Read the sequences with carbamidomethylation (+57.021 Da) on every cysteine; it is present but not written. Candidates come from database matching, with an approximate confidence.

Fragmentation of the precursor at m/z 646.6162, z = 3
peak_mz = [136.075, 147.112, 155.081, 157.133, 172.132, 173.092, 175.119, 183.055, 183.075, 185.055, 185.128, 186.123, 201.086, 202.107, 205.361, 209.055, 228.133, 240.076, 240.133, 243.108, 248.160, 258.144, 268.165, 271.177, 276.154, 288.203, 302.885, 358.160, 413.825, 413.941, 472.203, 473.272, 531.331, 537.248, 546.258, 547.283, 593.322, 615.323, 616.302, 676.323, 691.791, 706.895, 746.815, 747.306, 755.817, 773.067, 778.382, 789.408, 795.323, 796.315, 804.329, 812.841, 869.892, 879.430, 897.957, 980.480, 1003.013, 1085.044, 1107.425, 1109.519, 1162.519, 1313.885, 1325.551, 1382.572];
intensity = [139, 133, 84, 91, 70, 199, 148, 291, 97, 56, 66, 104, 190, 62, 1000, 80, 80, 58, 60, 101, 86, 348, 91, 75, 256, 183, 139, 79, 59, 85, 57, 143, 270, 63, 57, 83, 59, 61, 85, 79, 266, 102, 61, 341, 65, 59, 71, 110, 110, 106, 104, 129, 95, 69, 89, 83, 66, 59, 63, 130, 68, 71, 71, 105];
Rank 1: EAINQGM[Dioxidation]DEELERDEK
How sure: 90%
Modified residues: dioxidation on M7
Elemental formula: C76H124N22O35S
Mass error: -2.7 ppm
Cleavages seen: 11 of 15
Observed mass: 1936.827 Da
Order not fixed by the main ion series: E1-A2, D8-E10, R13-D14
Matched peaks: 147.112 -> y1, 173.092 -> a2, 183.075 -> b2-18, 201.086 -> b2, 258.144 -> y2-18, 276.154 -> y2, 547.283 -> y4, 676.323 -> y5, 691.791 -> y11^2, 746.815 -> y12-18^2, 747.306 -> y12-17^2, 755.817 -> y12^2, 789.408 -> y6, 804.329 -> y13-17^2, 812.841 -> y13^2, 1162.519 -> y9, 1325.551 -> y10, 1382.572 -> y11

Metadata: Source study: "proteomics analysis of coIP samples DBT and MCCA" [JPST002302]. The sample was prepared from Mus musculus. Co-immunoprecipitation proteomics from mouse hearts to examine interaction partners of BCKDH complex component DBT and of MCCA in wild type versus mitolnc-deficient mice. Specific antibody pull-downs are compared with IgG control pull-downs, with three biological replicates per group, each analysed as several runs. Sample details: treatment: anti-MCCA antibody pull-down. Enzyme used for proteolysis: trypsin. Peptides were fragmented with HCD and the spectra were recorded on Q Exactive.